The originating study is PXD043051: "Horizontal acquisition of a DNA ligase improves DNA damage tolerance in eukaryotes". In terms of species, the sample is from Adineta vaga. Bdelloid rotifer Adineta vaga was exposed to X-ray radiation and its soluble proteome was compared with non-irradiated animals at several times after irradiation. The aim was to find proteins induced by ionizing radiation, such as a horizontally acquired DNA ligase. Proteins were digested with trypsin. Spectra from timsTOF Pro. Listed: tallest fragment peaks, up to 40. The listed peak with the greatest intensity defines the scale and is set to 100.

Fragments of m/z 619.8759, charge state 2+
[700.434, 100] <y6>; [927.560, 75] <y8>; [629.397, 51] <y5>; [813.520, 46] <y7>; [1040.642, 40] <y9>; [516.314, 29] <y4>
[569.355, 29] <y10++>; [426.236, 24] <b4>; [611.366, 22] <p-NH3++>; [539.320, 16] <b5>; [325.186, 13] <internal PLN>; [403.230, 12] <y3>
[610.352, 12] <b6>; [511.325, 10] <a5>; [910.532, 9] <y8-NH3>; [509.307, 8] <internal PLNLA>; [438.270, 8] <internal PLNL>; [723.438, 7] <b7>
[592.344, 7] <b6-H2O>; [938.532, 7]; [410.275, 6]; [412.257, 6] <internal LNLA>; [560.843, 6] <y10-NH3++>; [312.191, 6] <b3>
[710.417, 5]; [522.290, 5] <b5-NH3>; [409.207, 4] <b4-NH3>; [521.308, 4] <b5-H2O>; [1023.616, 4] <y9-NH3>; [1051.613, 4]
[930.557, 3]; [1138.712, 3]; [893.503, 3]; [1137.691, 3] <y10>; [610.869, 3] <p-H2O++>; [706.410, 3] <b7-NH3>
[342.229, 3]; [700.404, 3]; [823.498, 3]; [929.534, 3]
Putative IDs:
* TPLNLALILDR (confidence 0.99)
Formula: C56H99N15O16; Share of listed intensity explained: 93%; Backbone bonds with an ion: 8 of 10; Precursor neutral mass: 1237.737 Da